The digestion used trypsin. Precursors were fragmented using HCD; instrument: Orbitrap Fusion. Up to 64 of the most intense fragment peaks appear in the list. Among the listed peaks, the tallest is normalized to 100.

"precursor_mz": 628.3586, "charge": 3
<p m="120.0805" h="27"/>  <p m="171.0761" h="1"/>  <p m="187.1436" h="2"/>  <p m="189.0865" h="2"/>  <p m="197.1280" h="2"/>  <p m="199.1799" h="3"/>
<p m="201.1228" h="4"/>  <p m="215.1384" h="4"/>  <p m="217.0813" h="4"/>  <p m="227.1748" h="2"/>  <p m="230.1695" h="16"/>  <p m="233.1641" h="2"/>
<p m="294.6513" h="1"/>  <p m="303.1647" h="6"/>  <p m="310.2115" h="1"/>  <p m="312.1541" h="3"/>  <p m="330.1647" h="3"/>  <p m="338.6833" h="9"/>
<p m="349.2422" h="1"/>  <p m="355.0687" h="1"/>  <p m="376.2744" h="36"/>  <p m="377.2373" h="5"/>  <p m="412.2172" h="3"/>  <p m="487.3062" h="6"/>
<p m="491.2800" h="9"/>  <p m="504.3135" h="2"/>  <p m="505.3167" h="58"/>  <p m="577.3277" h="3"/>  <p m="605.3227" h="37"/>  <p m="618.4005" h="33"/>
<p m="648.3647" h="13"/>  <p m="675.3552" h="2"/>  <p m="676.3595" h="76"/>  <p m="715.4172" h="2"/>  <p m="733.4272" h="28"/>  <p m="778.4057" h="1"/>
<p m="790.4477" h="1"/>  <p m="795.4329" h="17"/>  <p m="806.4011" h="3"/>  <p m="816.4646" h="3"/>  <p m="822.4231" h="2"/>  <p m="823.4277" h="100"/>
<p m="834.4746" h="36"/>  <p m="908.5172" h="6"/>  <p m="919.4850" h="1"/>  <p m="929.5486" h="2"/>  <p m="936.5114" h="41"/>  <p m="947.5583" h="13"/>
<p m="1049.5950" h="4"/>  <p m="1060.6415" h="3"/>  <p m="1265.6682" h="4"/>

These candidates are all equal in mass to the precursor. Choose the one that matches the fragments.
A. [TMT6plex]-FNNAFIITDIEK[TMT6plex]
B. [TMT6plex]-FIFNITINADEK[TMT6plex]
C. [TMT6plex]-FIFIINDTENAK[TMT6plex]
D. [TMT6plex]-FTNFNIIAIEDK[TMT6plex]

Chosen: A ([TMT6plex]-FNNAFIITDIEK[TMT6plex]).

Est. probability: 99%
Annotation:
mz,ion
120.0805,F immonium
187.1436,internal IT-CO
189.0865,internal TD-CO
197.1280,internal IT-H2O
199.1799,internal II-CO
215.1384,internal IT
217.0813,internal TD
227.1748,internal II
230.1695,cleaved tag
312.1541,internal ITD-H2O
330.1647,internal ITD
349.2422,a1+
376.2744,y1+
377.2373,b1+
487.3062,y2-H2O+
491.2800,b2+
505.3167,y2+
577.3277,a3+
605.3227,b3+
618.4005,y3+
648.3647,a4+
676.3595,b4+
715.4172,y4-H2O+
733.4272,y4+
795.4329,a5+
806.4011,b5-NH3+
816.4646,y5-H2O+
823.4277,b5+
834.4746,y5+
908.5172,a6+
919.4850,b6-NH3+
929.5486,y6-H2O+
936.5114,b6+
947.5583,y6+
1049.5950,b7+
1060.6415,y7+
1265.6682,b9+